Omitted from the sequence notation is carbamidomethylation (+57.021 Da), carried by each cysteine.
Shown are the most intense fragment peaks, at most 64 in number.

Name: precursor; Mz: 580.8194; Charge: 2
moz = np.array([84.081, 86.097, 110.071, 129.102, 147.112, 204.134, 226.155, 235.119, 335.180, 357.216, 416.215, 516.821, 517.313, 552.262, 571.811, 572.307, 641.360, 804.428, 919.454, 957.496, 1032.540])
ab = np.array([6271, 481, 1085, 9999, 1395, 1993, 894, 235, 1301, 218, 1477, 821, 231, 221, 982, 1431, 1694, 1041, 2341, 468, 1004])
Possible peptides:
#1 KIDYPKPDGK | 99%
Modifications: none | Formula: C53H85N13O16 | Theoretical neutral mass: 1159.6237 Da | Precursor mass error: +0.5 ppm | Backbone bonds with an ion: 7 of 9 | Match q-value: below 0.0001 | Source protein: Electron transfer flavoprotein-ubiquinone oxidoreductase (PP_4203, Q88F95) | Location: 448-457 | Measured neutral mass: 1159.624 Da | Order taken from the database: P5-K6, P7-D8
Annotated peaks: immonium K-NH3 = 84.081 | immonium L/I = 86.097 | y1-H2O = 129.102 | y1 = 147.112 | y2 = 204.134 | int PK = 226.155 | b3 = 357.216 | y4 = 416.215 | prec-H2O++ = 571.811 | prec-NH3++ = 572.307 | y6 = 641.360 | y7 = 804.428 | y8 = 919.454 | b8 = 957.496 | y9 = 1032.540

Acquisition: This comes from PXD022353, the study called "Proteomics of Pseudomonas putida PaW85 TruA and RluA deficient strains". Sample: Pseudomonas putida KT2440. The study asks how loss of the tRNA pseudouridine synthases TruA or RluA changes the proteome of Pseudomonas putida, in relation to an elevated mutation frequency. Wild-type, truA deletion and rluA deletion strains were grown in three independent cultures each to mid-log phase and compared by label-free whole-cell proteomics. Experimental condition: strain: PaW85 (KT2440 isogenic); material: whole cells; genotype: rluA deletion; medium: M9 glucose + casamino acids; time: mid-log phase. Proteins were cut into peptides with trypsin. Instrument for these spectra: LTQ Orbitrap XL.